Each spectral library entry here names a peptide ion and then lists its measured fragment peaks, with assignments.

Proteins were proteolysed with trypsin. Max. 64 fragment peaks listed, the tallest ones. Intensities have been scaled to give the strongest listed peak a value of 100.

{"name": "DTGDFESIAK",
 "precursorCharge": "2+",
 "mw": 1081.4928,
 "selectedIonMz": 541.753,
 "mzs": [110.071,120.081,126.055,129.097,132.076,136.076,141.080,144.066,147.111,157.111,159.084,169.091,171.088,175.108,183.131,185.116,187.115,189.087,199.083,201.127,201.148,203.103,212.089,215.124,226.098,235.107,243.113,249.113,256.093,259.150,261.150,270.172,274.102,277.118,300.128,320.125,331.236,346.140,358.209,364.155,383.254,414.238,418.267,435.285,449.191,457.266,471.273,518.187,536.203,547.310,570.348,631.271,649.277,683.439,694.377,749.338,805.461,809.404,839.550,848.415,866.426,1018.482,1063.522,1437.790],
 "intensities": [14,32,15,66,15,14,4,72,29,4,8,6,17,6,7,6,7,90,28,6,7,7,4,5,11,4,14,4,13,17,4,4,6,9,7,4,9,5,41,7,4,5,25,32,5,8,5,8,11,20,8,5,4,9,43,4,4,23,7,6,100,4,4,6],
 "ann": ["","immonium F","","","","","","","y1","","","","","","","","","a2","","y2-NH3","","","","","","","","","b3-H2O","","","","b3","int FE","","int GDF","y3","","","","","","y4","","","","","b5-H2O","b5","y5","","","","","y6","","","y7","","y8-H2O","y8","","",""]}
Estimated probability: 0.99

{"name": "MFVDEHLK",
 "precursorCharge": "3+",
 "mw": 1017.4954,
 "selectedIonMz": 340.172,
 "mzs": [102.055,104.053,110.072,113.070,116.071,120.081,129.100,132.081,136.075,141.086,143.118,147.112,155.080,159.091,167.080,169.111,175.119,183.148,185.165,197.129,201.123,206.100,212.103,219.149,226.125,234.146,244.165,249.109,251.132,253.166,259.152,260.195,267.109,271.182,275.209,284.132,291.654,295.141,301.239,307.189,308.677,324.988,342.995,359.029,382.136,397.255,468.290,495.220,526.297,641.324,740.395,1020.252],
 "intensities": [7,31,30,2,5,100,39,4,9,5,5,15,10,7,2,7,11,7,2,12,3,5,3,19,9,3,7,6,16,7,16,5,4,3,2,2,2,2,6,3,6,5,3,37,16,5,5,5,7,35,13,53],
 "ann": ["immonium E","immonium M","immonium H","","","immonium F","","","","","","y1","","","","","","","","","","","","","","","","","","","","y2","","","","","","","","","","","","","int DEH","y3","","int DEHL","y4","y5","y6",""]}
Estimated probability: 0.99